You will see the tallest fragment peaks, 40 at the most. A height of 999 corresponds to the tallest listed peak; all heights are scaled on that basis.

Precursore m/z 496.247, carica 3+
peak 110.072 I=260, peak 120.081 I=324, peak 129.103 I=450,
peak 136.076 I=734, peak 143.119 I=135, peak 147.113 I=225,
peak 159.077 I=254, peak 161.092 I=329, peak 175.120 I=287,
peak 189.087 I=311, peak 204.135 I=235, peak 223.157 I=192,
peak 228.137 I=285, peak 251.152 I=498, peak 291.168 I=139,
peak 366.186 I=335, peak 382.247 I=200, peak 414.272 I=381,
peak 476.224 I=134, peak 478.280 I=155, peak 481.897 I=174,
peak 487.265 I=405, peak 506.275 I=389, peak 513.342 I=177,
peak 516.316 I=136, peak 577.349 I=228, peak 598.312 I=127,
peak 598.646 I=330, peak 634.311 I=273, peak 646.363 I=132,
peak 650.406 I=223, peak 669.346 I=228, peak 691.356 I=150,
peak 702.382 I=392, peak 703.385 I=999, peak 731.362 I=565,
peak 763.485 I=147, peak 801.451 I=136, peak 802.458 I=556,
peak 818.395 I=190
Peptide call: HLPSAYSPDDLSGK
P(correct): 99%
Mods: none
Intensity explained: 40%
Backbone bonds with an ion: 8 of 13
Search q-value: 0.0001
Protein: Glycogen synthase (glgA, A0A4P6HKG6)
Protein positions: 269-282
Precursor neutral mass: 1485.719 Da
Residues the ladder does not order: H1-L2, P3-A5, D9-L11
Fragment assignments: [(110.072, "immonium H"), (129.103, "y1-H2O"), (136.076, "immonium Y"), (147.113, "y1"), (204.135, "y2"), (223.157, "a2"), (251.152, "b2"), (291.168, "y3"), (366.186, "y7²⁺"), (506.275, "b5"), (634.311, "y6"), (669.346, "b6"), (731.362, "y7"), (818.395, "y8")]
Apparently also in the isolation window: AGVLHVPLGK, 2+, precursor 495.81. Ions: b3 228.137, y4 414.272, b5 478.280, y5 513.342, b6 577.349, y6 650.406, y7 763.485

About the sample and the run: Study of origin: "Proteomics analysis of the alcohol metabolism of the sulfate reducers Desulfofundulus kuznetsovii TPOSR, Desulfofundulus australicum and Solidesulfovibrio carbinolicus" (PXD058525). Protein digestion was performed with trypsin. Acquired on Orbitrap Exploris 480 with HCD.